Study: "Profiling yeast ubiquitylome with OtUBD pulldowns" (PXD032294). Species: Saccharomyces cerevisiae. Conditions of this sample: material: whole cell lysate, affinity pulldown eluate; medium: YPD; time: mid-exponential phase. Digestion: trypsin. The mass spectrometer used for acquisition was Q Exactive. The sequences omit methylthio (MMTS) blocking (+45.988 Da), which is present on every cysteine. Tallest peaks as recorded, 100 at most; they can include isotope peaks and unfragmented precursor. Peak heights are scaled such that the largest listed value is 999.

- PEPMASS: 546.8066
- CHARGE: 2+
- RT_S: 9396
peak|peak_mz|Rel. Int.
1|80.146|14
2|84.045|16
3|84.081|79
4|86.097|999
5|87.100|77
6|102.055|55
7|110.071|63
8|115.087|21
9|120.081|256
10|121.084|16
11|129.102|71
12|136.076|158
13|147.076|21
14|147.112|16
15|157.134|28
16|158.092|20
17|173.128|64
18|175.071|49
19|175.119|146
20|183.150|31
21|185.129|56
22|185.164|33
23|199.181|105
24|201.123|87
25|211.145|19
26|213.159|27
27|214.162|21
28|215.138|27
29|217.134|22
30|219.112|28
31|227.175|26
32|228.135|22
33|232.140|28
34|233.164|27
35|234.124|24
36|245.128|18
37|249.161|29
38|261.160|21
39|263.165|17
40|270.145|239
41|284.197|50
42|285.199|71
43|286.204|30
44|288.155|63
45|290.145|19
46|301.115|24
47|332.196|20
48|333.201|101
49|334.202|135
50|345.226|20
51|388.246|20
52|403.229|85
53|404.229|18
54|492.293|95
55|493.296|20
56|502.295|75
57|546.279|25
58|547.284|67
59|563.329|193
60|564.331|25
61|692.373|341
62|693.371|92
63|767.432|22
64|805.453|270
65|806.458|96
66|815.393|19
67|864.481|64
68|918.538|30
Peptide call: SSLLEAFLGR
Certainty: 99%
Not ruled out: nothing close
Modifications: none; Chemical formula: C49H81N13O15; Intensity explained: 70%; Bonds covered: 8 of 9; Source protein: Mitochondrial Rho GTPase 1 (GEM1, P39722); Position in protein: 462-471; Protein's organism: Saccharomyces cerevisiae; Precursor neutral mass: 1091.599 Da; Residues the ladder does not order: none
Peak assignments: y1 +R (175.119), y2 +G (232.140), y3 +L (345.226), y4 +F (492.293), y5 +A (563.329), y6 +E (692.373), y7 +L (805.453), y7 2+ (403.229), y8 +L (918.538), b2 +SS (175.071), b3 +L (288.155), y1-NH3 (158.092), b3-H2O (270.145), a2 (147.076), int SL-CO (173.128), int LL-CO (199.181), int SL (201.123), int AF (219.112), int LL (227.175), int FL-CO (233.164), int FL (261.160), int AFL (332.196), immonium E-H2O (84.045), immonium L/I (86.097), immonium E (102.055), immonium F (120.081), immonium L/I isotope (87.100), immonium F isotope (121.084), y4 isotope (493.296), y5 isotope (564.331), y6 isotope (693.371), y7 isotope (806.458)